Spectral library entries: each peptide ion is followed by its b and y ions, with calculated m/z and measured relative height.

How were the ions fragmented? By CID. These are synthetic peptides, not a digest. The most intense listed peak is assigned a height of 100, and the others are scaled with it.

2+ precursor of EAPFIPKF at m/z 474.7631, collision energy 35
166.086 [1] y1
201.087 [3] b2
294.181 [2] y2
374.723 [64] y6^2+
391.234 [100] y3
392.224 [19] b7^2+
445.208 [1] b4
504.318 [7] y4
558.292 [4] b5
651.386 [2] y5
748.439 [9] y6

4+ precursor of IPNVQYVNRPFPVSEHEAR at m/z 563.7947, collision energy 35
246.156 [1] y2
375.199 [1] y3
512.258 [2] y4
513.267 [2] y13^3+
536.265 [100] y9^2+
542.799 [2] b9^2+
552.314 [3] b5
584.791 [1] y10^2+
610.308 [6] y15^3+
626.660 [1] b16^3+
643.331 [6] y16^3+
664.859 [2] b11^2+
681.345 [12] y17^3+
713.696 [30] y18^3+
715.377 [1] b6
719.863 [2] y12^2+
728.332 [2] y6
762.920 [2] b13^2+
769.397 [2] y13^2+
850.929 [5] y14^2+
870.957 [1] b15^2+
914.958 [5] y15^2+
964.492 [1] y16^2+

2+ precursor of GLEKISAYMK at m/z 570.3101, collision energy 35
171.113 [6] b2
278.153 [11] y2
300.155 [5] b3
420.736 [16] y7^2+
428.250 [8] b4
431.737 [1] b8^2+
441.217 [13] y3
485.257 [32] y8^2+
497.257 [2] b9^2+
512.254 [15] y4
541.334 [45] b5
599.286 [82] y5
628.366 [8] b6
699.404 [9] b7
712.370 [100] y6
840.465 [47] y7
862.467 [29] b8
969.507 [24] y8
993.507 [33] b9

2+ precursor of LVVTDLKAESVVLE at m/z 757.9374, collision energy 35
261.145 [18] y2
312.228 [3] b3
360.213 [12] y3
413.276 [2] b4
459.281 [4] y4
494.290 [1] y9^2+
528.303 [5] b5
528.800 [4] b10^2+
546.313 [13] y5
578.335 [32] b11^2+
602.327 [4] y11^2+
627.869 [100] b12^2+
641.387 [13] b6
651.861 [9] y12^2+
675.356 [15] y6
684.411 [47] b13^2+
701.395 [8] y13^2+
746.393 [7] y7
769.482 [4] b7
840.519 [10] b8
874.488 [10] y8
969.562 [35] b9
987.572 [6] y9
1056.594 [10] b10
1102.599 [4] y10
1155.662 [44] b11
1203.647 [5] y11
1254.730 [63] b12
1302.715 [4] y12
1367.814 [2] b13

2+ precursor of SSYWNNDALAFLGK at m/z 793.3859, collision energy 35
317.218 [26] y3
338.135 [5] b3
464.287 [55] y4
524.214 [12] b4
535.324 [50] y5
624.822 [28] y11^2+
638.257 [8] b5
648.408 [19] y6
706.354 [100] y12^2+
719.445 [18] y7
749.870 [2] y13^2+
752.300 [5] b6
834.472 [18] y8
867.327 [6] b7
938.364 [4] b8
948.515 [33] y9
1051.448 [15] b9
1062.558 [76] y10
1122.485 [20] b10
1248.637 [40] y11
1269.553 [18] b11
1382.638 [23] b12
1411.700 [1] y12
1439.659 [3] b13

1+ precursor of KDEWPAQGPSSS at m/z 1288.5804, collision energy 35
377.167 [1] y4
434.188 [4] y5
559.251 [3] b4
562.247 [7] y6
633.284 [2] y7
656.304 [2] b5
727.341 [15] b6
730.337 [100] y8
855.400 [39] b7
912.421 [23] b8
916.416 [33] y9
1009.474 [2] b9
1045.458 [5] y10
1096.506 [9] b10
1160.485 [3] y11
1183.538 [30] b11

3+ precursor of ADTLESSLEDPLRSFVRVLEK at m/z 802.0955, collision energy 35
288.119 [5] b3
401.203 [2] b4
530.246 [4] b5
617.278 [2] b6
672.411 [71] y11^2+
704.310 [2] b7
729.925 [17] y12^2+
743.477 [3] y6
757.870 [3] b14^2+
794.446 [7] y13^2+
817.394 [2] b8
850.988 [18] y14^2+
894.504 [29] y15^2+
938.020 [100] y16^2+
946.436 [2] b9
958.989 [1] b17^2+
977.578 [2] y8
1002.542 [93] y17^2+
1008.523 [1] b18^2+
1059.084 [25] y18^2+
1061.463 [7] b10
1065.066 [3] b19^2+
1109.608 [12] y19^2+
1129.587 [12] b20^2+
1167.121 [2] y20^2+

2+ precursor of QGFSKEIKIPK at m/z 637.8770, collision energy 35
186.087 [1] b2
244.166 [71] y2
333.156 [6] b3
339.166 [4] b6^2+
357.250 [18] y3
364.239 [3] y6^2+
420.188 [3] b4
428.287 [1] y7^2+
459.756 [1] b8^2+
471.803 [4] y8^2+
485.345 [10] y4
516.298 [10] b9^2+
545.337 [100] y9^2+
548.283 [6] b5
564.824 [22] b10^2+
573.848 [20] y10^2+
598.429 [22] y5
677.325 [3] b6
727.471 [18] y6
790.409 [6] b7
855.566 [7] y7
918.504 [7] b8
942.598 [10] y8
1031.588 [49] b9
1089.667 [3] y9
1128.641 [2] b10
1146.688 [3] y10

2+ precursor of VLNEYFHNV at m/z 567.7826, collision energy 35
213.160 [25] b2
232.129 [3] y2
327.203 [9] b3
369.188 [18] y3
452.222 [4] b7^2+
456.245 [18] b4
461.706 [20] y7^2+
509.243 [23] b8^2+
516.257 [38] y4
518.248 [17] y8^2+
619.309 [16] b5
679.320 [40] y5
766.377 [7] b6
808.362 [20] y6
903.436 [4] b7
922.405 [100] y7
1017.479 [3] b8
1035.489 [2] y8

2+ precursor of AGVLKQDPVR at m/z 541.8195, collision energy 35
175.119 [6] y1
228.134 [10] b3
341.218 [6] b4
371.240 [100] y3
428.256 [14] y7^2+
469.313 [4] b5
477.790 [5] y8^2+
486.267 [10] y4
506.301 [4] y9^2+
597.372 [8] b6
614.326 [37] y5
712.399 [80] b7
742.421 [24] y6
855.505 [7] y7
908.520 [5] b9